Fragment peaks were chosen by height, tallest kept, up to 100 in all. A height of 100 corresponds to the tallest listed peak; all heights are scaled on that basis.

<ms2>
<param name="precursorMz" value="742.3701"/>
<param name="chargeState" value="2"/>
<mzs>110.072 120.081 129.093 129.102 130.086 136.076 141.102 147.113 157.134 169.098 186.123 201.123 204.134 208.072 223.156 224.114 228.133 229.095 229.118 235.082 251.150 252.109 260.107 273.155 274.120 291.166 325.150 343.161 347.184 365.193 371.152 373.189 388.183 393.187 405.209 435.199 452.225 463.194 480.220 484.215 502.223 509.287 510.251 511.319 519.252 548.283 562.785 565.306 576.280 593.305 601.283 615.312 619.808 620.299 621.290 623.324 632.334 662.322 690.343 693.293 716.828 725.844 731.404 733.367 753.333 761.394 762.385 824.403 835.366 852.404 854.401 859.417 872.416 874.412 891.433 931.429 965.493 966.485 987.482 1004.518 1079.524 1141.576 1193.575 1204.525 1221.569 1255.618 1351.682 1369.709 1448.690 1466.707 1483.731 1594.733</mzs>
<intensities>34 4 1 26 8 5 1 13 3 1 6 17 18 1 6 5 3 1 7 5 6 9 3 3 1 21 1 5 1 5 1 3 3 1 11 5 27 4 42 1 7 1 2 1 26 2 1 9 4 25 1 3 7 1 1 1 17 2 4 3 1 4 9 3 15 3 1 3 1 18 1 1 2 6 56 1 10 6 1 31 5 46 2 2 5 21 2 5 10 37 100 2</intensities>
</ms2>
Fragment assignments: y1 147.113 | y2 204.134 | y3 291.166 | y4 405.209 | y5 519.252 | y6 632.334 | y7 731.404 | y8 891.433 | y9 1004.518 | y10 1141.576 | y11 1255.618 | b2 229.118 | b3 343.161 | b4 480.220 | b5 593.305 | b6 753.333 | b7 852.404 | b8 965.493 | b9 1079.524 | b10 1193.575 | y1-H2O 129.102 | y1-NH3 130.086 | y2-H2O 186.123 | y3-H2O 273.155 | y4-NH3 388.183 | y5-NH3 502.223 | y6-NH3 615.312 | y8-NH3 874.412 | y10-NH3^2 562.785 | y12-NH3 1351.682 | b3-H2O 325.150 | b4-NH3 463.194 | b5-NH3 576.280 | a2 201.123 | a4 452.225 | a5 565.306 | a7 824.403 | prec-H2O^2 733.367 | prec 1483.731 | int. HI-CO 223.156 | int. NH-CO 224.114 | int. LN 228.133 | int. NN 229.095 | int. HI 251.150 | int. NH 252.109 | int. C[Carbamidomethyl]V 260.107 | int. IC[Carbamidomethyl] 274.120 | int. LNH 365.193 | int. IC[Carbamidomethyl]V 373.189 | int. HIC[Carbamidomethyl]V 510.251 | immonium H 110.072
Top hit: DLNHIC[Carbamidomethyl]VINNSGK
Reliability: high
Modified residues: carbamidomethylation on C6
Explained intensity: 84%
Organism: Nematostella vectensis
Precursor neutral mass: 1482.726 Da
Order not fixed by the main ion series: D1-L2

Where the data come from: The analysed material came from Nematostella vectensis. Protein cleavage by trypsin. The instrument in this experiment was Q Exactive. The software merged each recognised isotope cluster into one peak at charge 1.